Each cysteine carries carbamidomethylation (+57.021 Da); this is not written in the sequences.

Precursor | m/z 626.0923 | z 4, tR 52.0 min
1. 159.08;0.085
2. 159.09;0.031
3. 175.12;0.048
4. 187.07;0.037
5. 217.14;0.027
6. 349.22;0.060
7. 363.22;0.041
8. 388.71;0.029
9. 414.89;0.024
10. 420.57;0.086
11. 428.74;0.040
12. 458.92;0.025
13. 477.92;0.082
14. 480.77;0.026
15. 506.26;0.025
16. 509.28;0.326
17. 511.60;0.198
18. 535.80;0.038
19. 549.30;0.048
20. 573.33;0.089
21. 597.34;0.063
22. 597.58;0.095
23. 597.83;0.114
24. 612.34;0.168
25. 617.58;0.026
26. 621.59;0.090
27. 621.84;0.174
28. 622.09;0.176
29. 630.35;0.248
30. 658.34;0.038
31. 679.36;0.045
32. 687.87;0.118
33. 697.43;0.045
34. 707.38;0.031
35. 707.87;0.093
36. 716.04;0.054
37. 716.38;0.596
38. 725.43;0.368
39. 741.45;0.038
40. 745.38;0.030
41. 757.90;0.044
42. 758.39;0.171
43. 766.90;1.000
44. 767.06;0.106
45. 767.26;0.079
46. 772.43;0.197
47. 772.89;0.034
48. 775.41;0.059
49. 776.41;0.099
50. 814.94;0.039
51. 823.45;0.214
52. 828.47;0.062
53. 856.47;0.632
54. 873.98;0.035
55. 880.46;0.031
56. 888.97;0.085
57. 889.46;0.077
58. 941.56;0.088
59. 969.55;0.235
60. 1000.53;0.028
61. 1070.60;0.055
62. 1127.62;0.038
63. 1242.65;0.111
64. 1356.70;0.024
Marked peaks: y1 +R (175.12), y8²⁺ (480.77), y9²⁺ +G (509.28), y10²⁺ +K (573.33), y11²⁺ +N (630.35), y11³⁺ (420.57), y12²⁺ +D (687.87), y12³⁺ (458.92), y13²⁺ +G (716.38), y13³⁺ (477.92), y14²⁺ +T (766.90), y14³⁺ (511.60), y15²⁺ +I (823.45), y15³⁺ (549.30), y16²⁺ +M (888.97), y21³⁺ (772.43), y22⁴⁺ +A (597.34), b2 +DA (187.07), b6 (612.34), b7 +I (725.43), b7²⁺ (363.22), b8 +M (856.47), b8²⁺ (428.74), b9 +I (969.55), b10 +T (1070.60), b10²⁺ (535.80), b11 +G (1127.62), b12 +D (1242.65), b12²⁺ (621.84), b13 +N (1356.70), b22³⁺ (776.41), y5-NH3 (658.34), y9-NH3 (1000.53), y12-NH3²⁺ (679.36), y13-H2O²⁺ (707.38), y13-NH3²⁺ (707.87), y14-H2O²⁺ (757.90), y14-NH3²⁺ (758.39), y15-NH3²⁺ (814.94), y16-NH3²⁺ (880.46), a2 (159.08), a7 (697.43), a8 (828.47), a9 (941.56), precursor-H2O⁴⁺ (621.59), y22⁴⁺+i (597.58), y22⁴⁺+2i (597.83)
Top candidate: DAGIRVIMITGDNKGTAIAICRR
Confidence in the match: 99%
PTMs: only the fixed ones; Mass error: +1.4 ppm; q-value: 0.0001; Protein match: Sarcoplasmic/endoplasmic reticulum calcium ATPase 1 (Atp2a1, Q8R429); Position in protein: 616-638; Measured neutral mass: 2500.340 Da; Order not shown by the fragments: G3-V6, T16-R22

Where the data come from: Sample organism: Mus musculus. Tibialis anterior muscles pooled per group (3-6 mice), proteins extracted and trypsin digested, diGly (K-ε-GG) peptides enriched with the PTMScan Ubiquitin Remnant Motif kit, LC-MS/MS on Orbitrap Fusion Lumos. The sample: material: tibialis anterior muscle (pooled); extract: diGly (K-ε-GG) ubiquitin remnant peptide enrichment. Proteolysis: trypsin. The mass spectrometer used was Orbitrap Fusion Lumos, with HCD as the fragmentation method.